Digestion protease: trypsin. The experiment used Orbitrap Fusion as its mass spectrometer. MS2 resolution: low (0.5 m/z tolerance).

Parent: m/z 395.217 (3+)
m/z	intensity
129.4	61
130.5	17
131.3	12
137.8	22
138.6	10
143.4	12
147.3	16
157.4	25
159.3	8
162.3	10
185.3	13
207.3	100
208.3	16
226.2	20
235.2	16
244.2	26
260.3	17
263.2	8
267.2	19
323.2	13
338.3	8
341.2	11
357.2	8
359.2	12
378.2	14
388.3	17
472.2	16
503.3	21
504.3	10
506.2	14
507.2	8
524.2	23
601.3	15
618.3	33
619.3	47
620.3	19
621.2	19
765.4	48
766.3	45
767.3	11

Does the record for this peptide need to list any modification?
Negative.

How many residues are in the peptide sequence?
Number of residues: 10.

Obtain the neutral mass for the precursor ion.
The value is 1182.629 Da, the product of (m/z − 1.00728) and 3.

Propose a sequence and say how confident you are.
IASFFDDKIK
Conf.: confident, 99%
Close rivals: nothing close

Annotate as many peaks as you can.
| m/z | ion |
|---|---|
| 765.4 | y6 |
| 618.3 | y5 |
| 244.2 | a3 |
| 503.3 | y4 |
| 260.3 | y2 |
| 388.3 | y3 |
| 341.2 | b6²⁺ |

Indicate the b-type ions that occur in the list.
b6.

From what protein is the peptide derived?
Nitrogenase protein alpha chain (nifD, O84929), residues 314 to 323.

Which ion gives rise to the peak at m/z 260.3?
What appears at m/z 260.3 is y2, namely the last 2 residues (IK), charge 1+.

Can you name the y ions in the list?
y2, y3, y4, y5 and y6.